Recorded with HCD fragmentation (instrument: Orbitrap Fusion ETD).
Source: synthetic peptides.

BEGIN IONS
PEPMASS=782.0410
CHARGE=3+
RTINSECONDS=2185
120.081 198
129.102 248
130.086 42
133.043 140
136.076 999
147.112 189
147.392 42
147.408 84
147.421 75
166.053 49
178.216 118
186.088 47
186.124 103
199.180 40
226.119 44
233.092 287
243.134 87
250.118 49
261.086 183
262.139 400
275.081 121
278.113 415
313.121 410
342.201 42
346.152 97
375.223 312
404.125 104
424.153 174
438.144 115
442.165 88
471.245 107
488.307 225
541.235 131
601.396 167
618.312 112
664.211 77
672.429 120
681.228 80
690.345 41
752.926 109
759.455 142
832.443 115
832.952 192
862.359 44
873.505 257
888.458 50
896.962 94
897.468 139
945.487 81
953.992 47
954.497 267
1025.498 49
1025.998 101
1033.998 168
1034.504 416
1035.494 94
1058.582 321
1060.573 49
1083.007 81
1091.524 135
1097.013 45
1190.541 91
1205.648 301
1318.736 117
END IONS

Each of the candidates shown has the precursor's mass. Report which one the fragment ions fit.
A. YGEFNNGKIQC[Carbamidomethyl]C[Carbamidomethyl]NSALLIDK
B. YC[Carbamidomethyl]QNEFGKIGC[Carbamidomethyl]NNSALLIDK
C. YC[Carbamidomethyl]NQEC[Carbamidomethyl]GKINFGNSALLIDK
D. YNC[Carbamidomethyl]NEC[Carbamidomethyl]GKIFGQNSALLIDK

The answer is D. The counts of b and y ions that match are 8 for A, 8 for B, 10 for C and 18 for D.

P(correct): 99%
Assigned peaks: 136.076 = immonium Y; 278.113 = b2; 262.139 = y2; 1058.582 = y10; 375.223 = y3; 1205.648 = y11; 873.505 = y8; 129.102 = y1-18; 488.307 = y4; 120.081 = immonium F; 832.952 = y15^2+i; 147.112 = y1; 261.086 = b2-17; 1033.998 = y18^2; 601.396 = y5; 759.455 = y7; 133.043 = immonium C(cam); 897.468 = y16^2+i; 275.081 = internal-NC[Carbamidomethyl]; 672.429 = y6; 1318.736 = y12; 438.144 = b3; 832.443 = y15^2; 404.125 = internal-C[Carbamidomethyl]NE; 186.124 = internal-GK; 1025.998 = y18-17^2+i; 346.152 = internal-C[Carbamidomethyl]GK; 896.962 = y16^2; 681.228 = b5; 888.458 = y16-17^2; 250.118 = a2; 1025.498 = y18-17^2; 186.088 = internal-GQ; 953.992 = y17^2; 342.201 = internal-LID; 130.086 = y1-17